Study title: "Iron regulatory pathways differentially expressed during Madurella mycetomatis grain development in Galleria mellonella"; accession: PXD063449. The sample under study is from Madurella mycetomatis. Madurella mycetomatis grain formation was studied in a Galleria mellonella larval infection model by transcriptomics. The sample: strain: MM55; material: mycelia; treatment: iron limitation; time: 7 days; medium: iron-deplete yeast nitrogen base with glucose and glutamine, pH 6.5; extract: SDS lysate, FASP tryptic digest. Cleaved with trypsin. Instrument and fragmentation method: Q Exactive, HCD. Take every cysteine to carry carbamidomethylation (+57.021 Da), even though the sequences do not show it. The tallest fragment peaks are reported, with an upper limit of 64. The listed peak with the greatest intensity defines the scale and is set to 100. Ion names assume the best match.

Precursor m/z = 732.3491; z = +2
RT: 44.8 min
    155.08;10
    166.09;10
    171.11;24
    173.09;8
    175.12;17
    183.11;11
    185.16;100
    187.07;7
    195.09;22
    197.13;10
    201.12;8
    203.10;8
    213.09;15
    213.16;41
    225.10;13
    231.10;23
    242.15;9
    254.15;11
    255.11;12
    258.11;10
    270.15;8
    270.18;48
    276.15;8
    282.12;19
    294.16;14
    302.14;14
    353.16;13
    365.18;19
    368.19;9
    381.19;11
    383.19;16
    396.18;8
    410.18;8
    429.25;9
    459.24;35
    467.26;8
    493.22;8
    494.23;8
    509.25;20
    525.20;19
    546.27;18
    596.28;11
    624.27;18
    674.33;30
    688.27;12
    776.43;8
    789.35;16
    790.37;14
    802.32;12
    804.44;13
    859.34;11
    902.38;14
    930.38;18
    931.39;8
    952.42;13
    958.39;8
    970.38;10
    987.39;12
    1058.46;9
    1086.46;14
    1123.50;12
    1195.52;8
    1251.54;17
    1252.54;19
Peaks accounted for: {"166.09": "y1", "459.24": "y4", "546.27": "y5", "674.33": "y7", "789.35": "y8", "952.42": "y9", "1251.54": "y13", "213.16": "b2", "270.18": "b3", "790.37": "b8", "185.16": "a2", "242.15": "internal LGA", "282.12": "internal SHG", "294.16": "internal HGV", "353.16": "internal GASH", "381.19": "internal SHGV", "1252.54": "y13 M+1"}
Ranking:
  VLGAGNYDGASHGVF	very strong
PTMs: none; Precursor mass error: -0.3 ppm; Cleavages seen: 8 of 14; Source protein: Catalase-peroxidase (katG, A0A175WC99); Protein positions: 635-649; Taxon: Madurella mycetomatis; Measured neutral mass: 1462.684 Da; Order not fixed by the main ion series: V1-L2, A4-N6, G9-A10, H12-V14